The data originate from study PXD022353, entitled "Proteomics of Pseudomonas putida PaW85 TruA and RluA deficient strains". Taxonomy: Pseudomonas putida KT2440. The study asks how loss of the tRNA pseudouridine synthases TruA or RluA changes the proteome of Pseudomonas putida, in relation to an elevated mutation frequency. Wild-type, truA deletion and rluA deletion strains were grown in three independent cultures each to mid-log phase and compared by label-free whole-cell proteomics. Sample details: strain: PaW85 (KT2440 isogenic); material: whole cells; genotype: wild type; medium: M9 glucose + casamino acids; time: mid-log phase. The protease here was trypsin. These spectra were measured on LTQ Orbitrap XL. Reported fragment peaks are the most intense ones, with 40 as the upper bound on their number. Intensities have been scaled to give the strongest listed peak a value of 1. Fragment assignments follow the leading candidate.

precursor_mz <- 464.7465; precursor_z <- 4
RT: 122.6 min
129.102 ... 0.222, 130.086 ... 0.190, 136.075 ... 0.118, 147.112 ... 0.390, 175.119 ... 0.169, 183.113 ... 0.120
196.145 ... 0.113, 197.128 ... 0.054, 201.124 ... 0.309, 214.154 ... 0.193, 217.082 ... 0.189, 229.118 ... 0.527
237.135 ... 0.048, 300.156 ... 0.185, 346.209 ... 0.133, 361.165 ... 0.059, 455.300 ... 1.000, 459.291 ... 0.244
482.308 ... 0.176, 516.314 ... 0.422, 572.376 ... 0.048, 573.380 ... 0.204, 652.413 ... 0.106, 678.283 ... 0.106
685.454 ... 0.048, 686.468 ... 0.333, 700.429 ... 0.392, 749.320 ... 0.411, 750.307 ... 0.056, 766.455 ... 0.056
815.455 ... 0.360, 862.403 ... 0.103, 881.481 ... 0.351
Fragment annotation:
m/z 229.118: b(2)
m/z 147.112: y(1)
m/z 881.481: y(8)
m/z 201.124: a(2)
m/z 129.102: y(1)-H2O
m/z 130.086: y(1)-NH3
m/z 300.156: int(ALD)
m/z 482.308: y(4)
m/z 136.075: imm(Y)
m/z 652.413: y(6)
m/z 862.403: b(7)
m/z 766.455: y(7)
Call: IDEYRNALDNGLHVVK - 90%
Mods: none
Monoisotopic mass: 1854.9588 Da
Precursor error: -1.0 ppm
Matched intensity: 37%
Cleavages seen: 7 of 15
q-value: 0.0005
Protein match: 2-oxoglutarate dehydrogenase E1 component (sucA, Q88FA9)
Residues: 512-527
Measured neutral mass: 1854.957 Da
Order not fixed by the main ion series: I1-D2, E3-A7, G11-L12, H13-V15